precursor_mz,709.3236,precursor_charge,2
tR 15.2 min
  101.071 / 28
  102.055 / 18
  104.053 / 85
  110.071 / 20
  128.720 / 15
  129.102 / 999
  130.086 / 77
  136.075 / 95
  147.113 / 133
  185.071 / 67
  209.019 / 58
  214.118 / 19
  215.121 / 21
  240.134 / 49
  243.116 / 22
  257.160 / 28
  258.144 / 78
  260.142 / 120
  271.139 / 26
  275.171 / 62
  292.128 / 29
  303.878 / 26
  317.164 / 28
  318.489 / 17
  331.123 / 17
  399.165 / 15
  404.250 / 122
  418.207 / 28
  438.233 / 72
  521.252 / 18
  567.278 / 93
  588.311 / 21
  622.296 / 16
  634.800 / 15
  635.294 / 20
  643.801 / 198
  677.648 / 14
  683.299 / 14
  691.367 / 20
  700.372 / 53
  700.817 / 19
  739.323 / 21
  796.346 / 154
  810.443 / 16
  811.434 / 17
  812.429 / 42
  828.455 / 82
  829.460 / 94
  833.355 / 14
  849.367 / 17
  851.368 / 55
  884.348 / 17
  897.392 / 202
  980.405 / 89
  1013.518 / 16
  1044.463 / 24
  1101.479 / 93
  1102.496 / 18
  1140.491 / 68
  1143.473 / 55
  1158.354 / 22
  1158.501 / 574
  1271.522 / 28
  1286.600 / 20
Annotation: imm Q 101.071, imm E 102.055, imm M 104.053, y1-H2O 129.102, y1-NH3 130.086, imm Y 136.075, y1 147.113, b2-NH3 243.116, y2-H2O 257.160, y2-NH3 258.144, b2 260.142, y2 275.171, int YQ 292.128, b3 317.164, int TGGD 331.123, y3 438.233, b5 521.252, y4 567.278, b6 622.296, y12-H2O²⁺ 634.800, y12-NH3²⁺ 635.294, y12²⁺ 643.801, precursor-NH3²⁺ 700.817, y6 739.323, y7 796.346, b9-H2O 833.355, b9 851.368, y8 897.392, b10 980.405, y9 1044.463, y10 1101.479, y11-H2O 1140.491, b11 1143.473, y11 1158.501, b12 1271.522, y12 1286.600
Peptide: MKGGFTGGDEYQK (confident)
Elemental formula: C61H92N16O21S
Calculated mass: 1416.6344 Da
Mass error: -1.2 ppm
Intensity explained: 79%
Bonds covered: 11 of 12
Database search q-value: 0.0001
Protein: Indolethylamine N-methyltransferase (INMT, O95050)
Location: 1-13
Observed mass: 1416.633 Da
Stretches of unproven order: G8-D9

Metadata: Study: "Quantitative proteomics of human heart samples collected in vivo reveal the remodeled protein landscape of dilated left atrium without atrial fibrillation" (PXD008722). Sample organism: Homo sapiens. Sample conditions: material: right atrium biopsy; clinical group: mitral valve regurgitation; fraction: 9. Protein cleavage by trypsin. Instrument used: Q Exactive. Fragmentation used: HCD.